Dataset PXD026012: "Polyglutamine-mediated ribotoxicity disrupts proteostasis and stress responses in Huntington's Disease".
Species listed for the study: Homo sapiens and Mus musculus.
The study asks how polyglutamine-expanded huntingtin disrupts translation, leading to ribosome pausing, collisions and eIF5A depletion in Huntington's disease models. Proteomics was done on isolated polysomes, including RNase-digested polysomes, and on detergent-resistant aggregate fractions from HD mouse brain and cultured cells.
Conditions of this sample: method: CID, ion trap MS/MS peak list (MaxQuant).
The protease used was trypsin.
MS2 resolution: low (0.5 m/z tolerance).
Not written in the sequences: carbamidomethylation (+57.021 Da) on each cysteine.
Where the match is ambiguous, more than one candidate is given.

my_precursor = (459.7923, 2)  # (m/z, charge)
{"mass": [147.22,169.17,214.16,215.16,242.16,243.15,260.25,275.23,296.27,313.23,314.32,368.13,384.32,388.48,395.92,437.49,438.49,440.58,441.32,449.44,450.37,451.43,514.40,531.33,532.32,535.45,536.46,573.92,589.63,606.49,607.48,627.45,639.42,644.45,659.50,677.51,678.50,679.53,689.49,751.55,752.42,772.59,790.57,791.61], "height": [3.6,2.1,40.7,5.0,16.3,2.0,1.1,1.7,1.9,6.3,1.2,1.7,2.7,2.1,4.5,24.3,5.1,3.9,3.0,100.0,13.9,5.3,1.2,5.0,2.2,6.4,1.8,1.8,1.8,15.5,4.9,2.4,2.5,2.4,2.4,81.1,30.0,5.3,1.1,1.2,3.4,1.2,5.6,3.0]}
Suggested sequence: KLAAM(+15.99)IKK 0.99
Mods: oxidation on M5
Elemental formula: C41H79N11O10S
Precursor error: -3.4 ppm
Intensity explained: 56%
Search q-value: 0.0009
Precursor neutral mass: 917.570 Da
Residues the ladder does not order: none
Labelled peaks: y_1 147.22; a_2 214.16; b_2 242.16; b_3-NH3 296.27; b_3 313.23; b_4 384.32; y_3 388.48; y_7++ 395.92; b_5 531.33; b_5 iso1 532.32; y_4 535.45; y_4 iso1 536.46; y_5 606.49; y_5 iso1 607.48; b_6-NH3 627.45; b_6 644.45; y_6-H2O 659.50; y_6 677.51; y_6 iso1 678.50; y_7 790.57; y_7 iso1 791.61